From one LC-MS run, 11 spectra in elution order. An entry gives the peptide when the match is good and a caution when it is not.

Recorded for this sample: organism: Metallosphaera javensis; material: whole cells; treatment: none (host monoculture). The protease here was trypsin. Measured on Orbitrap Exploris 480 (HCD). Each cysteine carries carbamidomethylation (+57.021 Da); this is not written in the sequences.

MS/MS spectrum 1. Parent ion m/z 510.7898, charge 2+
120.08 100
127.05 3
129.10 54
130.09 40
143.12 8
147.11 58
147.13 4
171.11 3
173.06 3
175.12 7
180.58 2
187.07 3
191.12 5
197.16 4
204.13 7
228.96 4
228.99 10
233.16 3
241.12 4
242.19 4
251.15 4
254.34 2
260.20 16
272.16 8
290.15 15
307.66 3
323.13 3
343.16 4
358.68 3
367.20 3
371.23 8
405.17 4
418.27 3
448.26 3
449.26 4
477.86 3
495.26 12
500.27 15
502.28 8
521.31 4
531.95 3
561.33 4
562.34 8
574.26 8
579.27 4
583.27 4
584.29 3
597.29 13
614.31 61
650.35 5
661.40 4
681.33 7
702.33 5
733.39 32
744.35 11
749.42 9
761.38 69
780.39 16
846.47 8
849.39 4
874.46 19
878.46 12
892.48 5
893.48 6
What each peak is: 147.11 y1; 260.20 y2; 521.31 y4; 650.35 y5; 749.42 y6; 878.46 y7; 272.16 b2; 371.23 b3; 500.27 b4; 614.31 b5; 307.66 b5^2; 761.38 b6; 874.46 b7; 129.10 y1-H2O; 130.09 y1-NH3; 242.19 y2-H2O; 597.29 b5-NH3; 744.35 b6-NH3; 733.39 a6; 846.47 a7; 502.28 precursor-NH3^2; 343.16 int VEN; 120.08 F immonium
What it could be: {"K[+14.0157]EVENFIK": "fairly high, 85%"}
Theoretical neutral mass: 1019.5651 Da
Mass error: -0.1 ppm
Neutral mass: 1019.565 Da

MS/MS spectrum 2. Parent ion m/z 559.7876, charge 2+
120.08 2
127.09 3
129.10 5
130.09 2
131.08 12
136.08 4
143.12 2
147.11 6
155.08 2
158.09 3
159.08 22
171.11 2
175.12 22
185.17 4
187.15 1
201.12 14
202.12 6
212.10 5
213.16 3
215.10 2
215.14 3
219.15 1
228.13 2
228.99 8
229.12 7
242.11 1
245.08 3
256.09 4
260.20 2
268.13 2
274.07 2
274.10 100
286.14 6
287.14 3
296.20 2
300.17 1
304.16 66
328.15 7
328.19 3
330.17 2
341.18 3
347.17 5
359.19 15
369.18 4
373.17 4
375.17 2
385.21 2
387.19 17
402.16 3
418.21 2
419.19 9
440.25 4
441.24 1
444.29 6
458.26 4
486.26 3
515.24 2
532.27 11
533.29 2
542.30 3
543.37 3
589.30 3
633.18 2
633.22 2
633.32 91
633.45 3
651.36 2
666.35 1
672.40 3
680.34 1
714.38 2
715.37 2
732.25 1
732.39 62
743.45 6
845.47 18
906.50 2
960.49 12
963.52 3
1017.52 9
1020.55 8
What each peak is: none
What it could be: unknown
Neutral mass: 1117.561 Da

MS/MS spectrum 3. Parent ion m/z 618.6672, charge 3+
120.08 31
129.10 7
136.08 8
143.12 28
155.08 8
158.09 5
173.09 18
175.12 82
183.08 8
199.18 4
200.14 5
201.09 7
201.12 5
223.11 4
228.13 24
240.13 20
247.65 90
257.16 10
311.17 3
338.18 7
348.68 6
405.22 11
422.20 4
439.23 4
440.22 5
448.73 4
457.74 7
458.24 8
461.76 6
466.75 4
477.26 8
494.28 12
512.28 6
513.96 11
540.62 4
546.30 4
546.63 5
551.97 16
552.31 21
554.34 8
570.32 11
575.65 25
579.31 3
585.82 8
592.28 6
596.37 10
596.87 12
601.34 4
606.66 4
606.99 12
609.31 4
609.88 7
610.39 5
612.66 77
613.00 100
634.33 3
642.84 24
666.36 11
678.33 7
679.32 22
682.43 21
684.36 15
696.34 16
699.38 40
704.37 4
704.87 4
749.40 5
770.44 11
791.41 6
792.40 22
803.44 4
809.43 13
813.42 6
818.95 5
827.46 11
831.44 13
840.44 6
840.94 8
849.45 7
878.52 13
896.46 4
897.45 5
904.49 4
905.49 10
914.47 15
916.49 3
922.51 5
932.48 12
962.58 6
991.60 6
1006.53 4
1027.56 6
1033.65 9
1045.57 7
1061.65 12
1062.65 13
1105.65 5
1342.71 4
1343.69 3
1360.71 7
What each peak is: none
What it could be: no peptide assigned
Neutral mass: 1852.980 Da

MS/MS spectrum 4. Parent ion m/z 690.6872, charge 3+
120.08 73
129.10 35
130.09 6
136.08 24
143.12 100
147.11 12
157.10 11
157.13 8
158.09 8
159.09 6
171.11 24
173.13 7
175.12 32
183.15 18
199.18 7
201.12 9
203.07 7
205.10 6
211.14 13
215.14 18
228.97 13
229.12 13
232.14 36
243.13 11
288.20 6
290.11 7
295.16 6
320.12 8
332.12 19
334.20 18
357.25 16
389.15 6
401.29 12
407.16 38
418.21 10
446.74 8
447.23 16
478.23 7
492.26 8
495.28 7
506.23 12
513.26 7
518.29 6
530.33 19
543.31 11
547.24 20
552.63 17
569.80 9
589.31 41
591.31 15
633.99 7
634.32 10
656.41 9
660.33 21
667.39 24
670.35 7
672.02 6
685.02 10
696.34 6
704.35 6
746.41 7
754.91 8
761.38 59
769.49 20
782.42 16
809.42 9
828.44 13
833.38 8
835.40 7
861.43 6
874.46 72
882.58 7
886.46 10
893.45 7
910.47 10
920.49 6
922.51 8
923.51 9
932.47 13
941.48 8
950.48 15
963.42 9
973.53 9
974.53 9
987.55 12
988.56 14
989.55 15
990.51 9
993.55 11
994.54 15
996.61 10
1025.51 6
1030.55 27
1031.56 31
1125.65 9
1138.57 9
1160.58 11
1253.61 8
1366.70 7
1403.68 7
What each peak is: 175.12 y1; 288.20 y2; 401.29 y3; 530.33 y4; 667.39 y5; 334.20 y5^2; 782.42 y6; 910.47 y7; 1025.51 y8; 513.26 y8^2; 1138.57 y9; 569.80 y9^2; 1253.61 y10; 1366.70 y11; 754.91 y12^2; 828.44 y13^2; 950.48 y15^2; 633.99 y15^3; 171.11 b2; 704.35 b6; 932.47 b8; 1160.58 b10; 1403.68 b12; 835.40 b14^2; 158.09 y1-NH3; 893.45 y7-NH3; 446.74 y7-H2O^2; 447.23 y7-NH3^2; 746.41 y12-NH3^2; 941.48 y15-H2O^2; 143.12 a2; 685.02 precursor-NH3^3; 518.29 int DFK[+14.0157]I; 120.08 F immonium; 634.32 y15^3 M+1
What it could be: {"GLEDFK[+14.0157]IDLDQDHELLR": "fairly high, 85%", "GLEDFKID[+14.0157]LDQDHELLR": "very low, 5%"}
These differ only in where the modification sits.
Theoretical neutral mass: 2069.0429 Da
Mass error: -1.5 ppm
Neutral mass: 2069.040 Da

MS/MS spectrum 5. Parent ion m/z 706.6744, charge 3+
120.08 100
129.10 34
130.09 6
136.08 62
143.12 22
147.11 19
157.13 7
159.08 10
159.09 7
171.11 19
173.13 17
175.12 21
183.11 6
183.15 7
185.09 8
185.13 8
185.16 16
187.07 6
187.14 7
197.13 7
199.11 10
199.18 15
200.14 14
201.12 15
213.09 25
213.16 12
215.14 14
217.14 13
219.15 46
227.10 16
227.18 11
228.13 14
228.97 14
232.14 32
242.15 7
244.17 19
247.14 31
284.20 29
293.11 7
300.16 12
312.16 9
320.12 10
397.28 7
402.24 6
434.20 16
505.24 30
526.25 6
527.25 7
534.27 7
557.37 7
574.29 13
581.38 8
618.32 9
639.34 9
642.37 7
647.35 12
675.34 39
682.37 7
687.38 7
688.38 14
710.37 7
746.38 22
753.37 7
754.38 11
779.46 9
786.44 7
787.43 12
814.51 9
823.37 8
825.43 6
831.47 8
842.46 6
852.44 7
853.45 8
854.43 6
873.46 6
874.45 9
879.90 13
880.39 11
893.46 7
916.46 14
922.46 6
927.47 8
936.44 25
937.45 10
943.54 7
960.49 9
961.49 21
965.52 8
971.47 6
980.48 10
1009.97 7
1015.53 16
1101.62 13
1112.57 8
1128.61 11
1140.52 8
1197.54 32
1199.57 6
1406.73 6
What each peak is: 175.12 y1; 232.14 y2; 434.20 y4; 505.24 y5; 618.32 y6; 675.34 y7; 746.38 y8; 893.46 y9; 980.48 y10; 1140.52 y11; 1197.54 y12; 879.90 y17^2; 936.44 y18^2; 1009.97 y19^2; 247.14 b2; 960.49 b9-H2O; 219.15 a2; 242.15 int AGL; 120.08 F immonium
What it could be: {"VFLLD[-18.0106]DHVGCSFAGLASDGR": "very low, 35%", "VFLLDD[-18.0106]HVGCSFAGLASDGR": "very low, 35%", "VFLID[-18.0106]DHVGCSFAGLASDGR": "very low, 15%"}
Neutral mass: 2117.001 Da

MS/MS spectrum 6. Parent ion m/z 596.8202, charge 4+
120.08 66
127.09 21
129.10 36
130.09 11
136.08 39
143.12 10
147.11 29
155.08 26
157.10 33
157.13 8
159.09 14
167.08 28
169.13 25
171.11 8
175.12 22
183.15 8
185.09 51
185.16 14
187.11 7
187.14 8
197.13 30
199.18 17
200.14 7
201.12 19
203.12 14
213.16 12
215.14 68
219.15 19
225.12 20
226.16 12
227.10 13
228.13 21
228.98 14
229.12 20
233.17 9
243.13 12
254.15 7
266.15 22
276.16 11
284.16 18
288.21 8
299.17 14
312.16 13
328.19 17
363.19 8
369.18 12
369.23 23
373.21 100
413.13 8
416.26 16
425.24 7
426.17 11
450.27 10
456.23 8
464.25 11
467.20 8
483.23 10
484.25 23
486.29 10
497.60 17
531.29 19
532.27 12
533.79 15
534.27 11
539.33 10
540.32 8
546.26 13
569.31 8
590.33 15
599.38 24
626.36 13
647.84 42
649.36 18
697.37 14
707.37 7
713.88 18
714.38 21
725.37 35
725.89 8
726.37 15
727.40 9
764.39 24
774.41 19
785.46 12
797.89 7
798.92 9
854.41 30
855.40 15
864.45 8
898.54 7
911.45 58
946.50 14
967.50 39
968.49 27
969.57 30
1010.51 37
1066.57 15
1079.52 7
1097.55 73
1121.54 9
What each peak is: 175.12 y1; 369.23 y3; 539.33 y5; 626.36 y6; 727.40 y7; 200.14 b2; 464.25 b8^2; 713.88 b13^2; 456.23 b4-NH3; 647.84 b12-NH3^2; 120.08 F immonium; 159.09 W immonium; 714.38 b13^2 M+1
What it could be: {"KASWFAVHILASDVMTSGIPPR at M+1": "medium, 75%"}
Neutral mass: 2383.252 Da (M+1 peak)

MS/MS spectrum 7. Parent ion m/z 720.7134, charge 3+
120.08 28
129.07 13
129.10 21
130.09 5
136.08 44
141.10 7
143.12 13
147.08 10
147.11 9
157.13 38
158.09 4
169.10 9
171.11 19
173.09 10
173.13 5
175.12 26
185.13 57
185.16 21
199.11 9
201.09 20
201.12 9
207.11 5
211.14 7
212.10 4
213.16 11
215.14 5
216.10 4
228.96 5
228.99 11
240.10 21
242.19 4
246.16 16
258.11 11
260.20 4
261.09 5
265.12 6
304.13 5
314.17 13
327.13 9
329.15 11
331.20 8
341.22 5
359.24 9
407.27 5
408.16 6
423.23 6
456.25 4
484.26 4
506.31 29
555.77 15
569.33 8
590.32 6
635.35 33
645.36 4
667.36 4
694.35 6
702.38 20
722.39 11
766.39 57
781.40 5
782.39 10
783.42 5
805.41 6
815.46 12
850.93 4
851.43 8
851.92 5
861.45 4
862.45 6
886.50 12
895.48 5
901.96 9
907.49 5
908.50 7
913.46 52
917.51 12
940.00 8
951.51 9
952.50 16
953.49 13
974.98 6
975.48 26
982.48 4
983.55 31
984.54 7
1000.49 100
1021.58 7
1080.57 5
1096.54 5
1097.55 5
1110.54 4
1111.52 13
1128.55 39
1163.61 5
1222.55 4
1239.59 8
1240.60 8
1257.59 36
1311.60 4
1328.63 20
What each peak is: none
What it could be: unknown
Neutral mass: 2159.118 Da

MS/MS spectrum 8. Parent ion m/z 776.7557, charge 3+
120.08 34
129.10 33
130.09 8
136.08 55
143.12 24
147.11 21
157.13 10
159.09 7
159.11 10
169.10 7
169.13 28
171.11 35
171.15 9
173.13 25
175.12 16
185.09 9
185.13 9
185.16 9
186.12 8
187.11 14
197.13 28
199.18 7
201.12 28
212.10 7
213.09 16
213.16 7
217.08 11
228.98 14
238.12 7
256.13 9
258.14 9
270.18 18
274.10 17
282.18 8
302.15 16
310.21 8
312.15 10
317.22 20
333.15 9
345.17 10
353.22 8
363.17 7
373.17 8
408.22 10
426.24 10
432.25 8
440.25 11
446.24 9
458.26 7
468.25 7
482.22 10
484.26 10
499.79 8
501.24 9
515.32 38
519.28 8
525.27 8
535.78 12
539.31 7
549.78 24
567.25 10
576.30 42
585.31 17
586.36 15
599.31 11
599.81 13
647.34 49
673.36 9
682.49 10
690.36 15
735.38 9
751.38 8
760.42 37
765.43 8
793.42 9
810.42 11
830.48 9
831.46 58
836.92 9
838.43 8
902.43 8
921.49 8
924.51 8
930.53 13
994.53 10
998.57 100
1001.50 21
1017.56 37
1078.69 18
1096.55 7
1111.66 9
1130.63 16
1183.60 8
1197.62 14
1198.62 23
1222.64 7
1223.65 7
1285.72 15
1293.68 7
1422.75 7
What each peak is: 147.11 y1; 317.22 y3; 159.11 y3^2; 432.25 y4; 519.28 y5; 576.30 y6; 647.34 y7; 760.42 y8; 831.46 y9; 930.53 y10; 1017.56 y11; 197.13 b2; 312.15 b3; 129.10 y1-H2O; 130.09 y1-NH3; 169.13 a2; 258.14 int SVA; 310.21 int PVI; 373.17 int SDGL; 440.25 int DPVK; 136.08 Y immonium
What it could be: {"VPDPVKAEYPVISVALAGSDGLK at M+3": "fairly high, 90%"}
Theoretical neutral mass: 2324.2628 Da
Neutral mass: 2327.245 Da (M+3 peak)

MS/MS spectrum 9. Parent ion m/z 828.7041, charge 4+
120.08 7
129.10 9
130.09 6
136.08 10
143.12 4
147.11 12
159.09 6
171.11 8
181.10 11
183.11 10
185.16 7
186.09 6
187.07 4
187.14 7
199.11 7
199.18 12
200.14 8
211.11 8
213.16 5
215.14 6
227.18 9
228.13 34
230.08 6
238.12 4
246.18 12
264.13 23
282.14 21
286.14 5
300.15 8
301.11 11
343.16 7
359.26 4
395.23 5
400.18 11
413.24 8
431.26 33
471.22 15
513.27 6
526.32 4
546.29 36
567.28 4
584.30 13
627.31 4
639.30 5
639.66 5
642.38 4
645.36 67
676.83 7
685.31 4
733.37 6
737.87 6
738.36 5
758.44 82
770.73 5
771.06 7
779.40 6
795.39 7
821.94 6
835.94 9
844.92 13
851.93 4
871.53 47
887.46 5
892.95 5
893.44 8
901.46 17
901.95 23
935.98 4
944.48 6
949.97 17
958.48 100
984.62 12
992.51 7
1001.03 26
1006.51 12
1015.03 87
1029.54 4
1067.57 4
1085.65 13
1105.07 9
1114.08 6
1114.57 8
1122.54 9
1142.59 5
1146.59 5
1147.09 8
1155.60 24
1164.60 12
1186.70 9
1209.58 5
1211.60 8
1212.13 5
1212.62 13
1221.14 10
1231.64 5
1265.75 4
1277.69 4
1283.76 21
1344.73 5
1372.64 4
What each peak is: 147.11 y1; 246.18 y2; 431.26 y4; 546.29 y5; 645.36 y6; 758.44 y7; 871.53 y8; 1085.65 y10; 1186.70 y11; 1283.76 y12; 642.38 y12^2; 228.13 b2; 685.31 b6; 513.27 b9^2; 1211.60 b11; 779.40 b14^2; 835.94 b15^2; 901.46 b16^2; 958.48 b17^2; 1015.03 b18^2; 1114.08 b20^2; 1164.60 b21^2; 1221.14 b22^2; 1277.69 b23^2; 129.10 y1-H2O; 130.09 y1-NH3; 1265.75 y12-H2O; 211.11 b2-NH3; 892.95 b16-NH3^2; 949.97 b17-NH3^2; 1006.51 b18-NH3^2; 1105.07 b20-H2O^2; 1155.60 b21-H2O^2; 1212.13 b22-H2O^2; 1212.62 b22-NH3^2; 200.14 a2; 143.12 int GI-CO; 171.11 int GI; 181.10 int PT-H2O; 185.16 int LV-CO; 186.09 int GQ; 187.07 int AD; 187.14 int TL-CO; 199.11 int PT; 199.18 int LI-CO; 213.16 int LV; 215.14 int TL; 227.18 int LI; 282.14 int PTT-H2O; 300.15 int PTT; 301.11 int DGQ; 400.18 int VDGQ; 413.24 int IPTT; 526.32 int PTTLI; 120.08 F immonium
What it could be: {"LNVDENPK[+14.0157]TADK[+14.0157]FGIMNIPTTLILVDGQVK": "low, 40%", "LNVD[+14.0157]ENPKTADK[+14.0157]FGIMNIPTTLILVDGQVK": "very low, 15%", "LNVDE[+14.0157]NPKTADK[+14.0157]FGIMNIPTTLILVDGQVK": "very low, 10%", "LNVDENPKTAD[+14.0157]K[+14.0157]FGIMNIPTTLILVDGQVK": "very low, 10%"}
These differ only in where the modification sits.
Neutral mass: 3310.787 Da

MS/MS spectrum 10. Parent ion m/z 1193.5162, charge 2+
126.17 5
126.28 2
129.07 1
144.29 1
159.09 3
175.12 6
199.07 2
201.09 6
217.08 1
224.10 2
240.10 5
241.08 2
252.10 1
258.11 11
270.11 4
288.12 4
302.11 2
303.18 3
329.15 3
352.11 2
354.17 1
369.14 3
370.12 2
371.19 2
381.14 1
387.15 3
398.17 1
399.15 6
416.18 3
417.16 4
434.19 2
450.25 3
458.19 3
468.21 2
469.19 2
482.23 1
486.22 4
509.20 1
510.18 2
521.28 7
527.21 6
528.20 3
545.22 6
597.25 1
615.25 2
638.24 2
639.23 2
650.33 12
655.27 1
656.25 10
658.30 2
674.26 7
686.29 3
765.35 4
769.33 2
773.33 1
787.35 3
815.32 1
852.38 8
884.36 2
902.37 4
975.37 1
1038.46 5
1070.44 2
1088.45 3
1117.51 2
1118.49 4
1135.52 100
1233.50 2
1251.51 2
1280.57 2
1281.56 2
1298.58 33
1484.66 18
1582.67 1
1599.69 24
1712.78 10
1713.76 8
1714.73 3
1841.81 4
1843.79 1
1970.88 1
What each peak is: none
What it could be: unassigned
Neutral mass: 2385.018 Da

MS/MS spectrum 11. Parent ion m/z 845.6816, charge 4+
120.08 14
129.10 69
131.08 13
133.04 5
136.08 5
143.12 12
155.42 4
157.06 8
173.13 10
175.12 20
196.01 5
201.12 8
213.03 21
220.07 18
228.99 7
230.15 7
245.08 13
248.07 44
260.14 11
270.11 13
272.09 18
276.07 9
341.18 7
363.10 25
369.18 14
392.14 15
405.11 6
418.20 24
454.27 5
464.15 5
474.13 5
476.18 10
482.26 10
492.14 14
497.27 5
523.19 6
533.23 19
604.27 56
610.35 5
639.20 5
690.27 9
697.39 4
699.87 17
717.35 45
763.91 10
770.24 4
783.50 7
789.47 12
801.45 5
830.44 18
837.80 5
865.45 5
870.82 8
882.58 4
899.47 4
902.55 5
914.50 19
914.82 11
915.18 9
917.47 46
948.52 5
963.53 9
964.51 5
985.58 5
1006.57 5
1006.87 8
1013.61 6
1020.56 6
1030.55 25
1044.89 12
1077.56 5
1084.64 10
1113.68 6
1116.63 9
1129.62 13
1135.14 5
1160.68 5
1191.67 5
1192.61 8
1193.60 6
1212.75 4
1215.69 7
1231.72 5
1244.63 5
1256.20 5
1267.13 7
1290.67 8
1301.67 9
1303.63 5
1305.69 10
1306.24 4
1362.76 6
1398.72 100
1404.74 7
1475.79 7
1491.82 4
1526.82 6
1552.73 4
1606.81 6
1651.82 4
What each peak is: none
What it could be: unassigned
Neutral mass: 3378.697 Da